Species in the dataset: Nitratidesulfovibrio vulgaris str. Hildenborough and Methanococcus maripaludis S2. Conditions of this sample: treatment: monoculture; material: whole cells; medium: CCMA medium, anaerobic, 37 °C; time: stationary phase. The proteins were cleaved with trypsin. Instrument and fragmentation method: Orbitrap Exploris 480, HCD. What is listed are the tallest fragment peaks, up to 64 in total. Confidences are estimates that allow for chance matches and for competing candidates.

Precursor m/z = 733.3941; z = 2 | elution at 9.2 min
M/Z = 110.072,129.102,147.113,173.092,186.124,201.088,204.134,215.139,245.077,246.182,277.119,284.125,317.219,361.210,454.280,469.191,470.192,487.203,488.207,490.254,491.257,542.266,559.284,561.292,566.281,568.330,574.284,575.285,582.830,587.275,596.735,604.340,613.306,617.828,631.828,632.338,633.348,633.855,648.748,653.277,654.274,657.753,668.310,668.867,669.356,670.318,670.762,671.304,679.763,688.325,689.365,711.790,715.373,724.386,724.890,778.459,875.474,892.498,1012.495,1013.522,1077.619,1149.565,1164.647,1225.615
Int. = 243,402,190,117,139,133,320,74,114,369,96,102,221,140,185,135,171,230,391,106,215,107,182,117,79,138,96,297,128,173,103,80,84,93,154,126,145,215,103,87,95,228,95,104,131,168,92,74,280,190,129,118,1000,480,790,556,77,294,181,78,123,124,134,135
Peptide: EATSGKNPINHIGK - very strong
PTMs: none; Calculated monoisotopic mass: 1464.7685 Da; Matched intensity: 54%; Bonds covered: 11 of 13; Source protein: S-adenosylmethionine synthase (mat, P0CW63); Residues the ladder does not order: G5-K6, P8-I9
Annotation: immonium H 110.072 | y1-H2O 129.102 | y1 147.113 | a2 173.092 | y2-H2O 186.124 | b2 201.088 | y2 204.134 | b3-H2O 284.125 | y3 317.219 | y4 454.280 | b11-H2O²⁺ 566.281 | y5 568.330 | b6 574.284 | b11²⁺ 575.285 | y11²⁺ 582.830 | b12²⁺ 631.828 | y12²⁺ 633.348 | y12²⁺+i 633.855 | y13²⁺ 668.867 | b7-H2O 670.318 | b7-NH3 671.304 | b7 688.325 | p-H2O²⁺ 724.386 | p-NH3²⁺ 724.890 | y7 778.459 | y8-NH3 875.474 | y8 892.498 | b10 1012.495 | y10 1077.619 | b11 1149.565 | y11 1164.647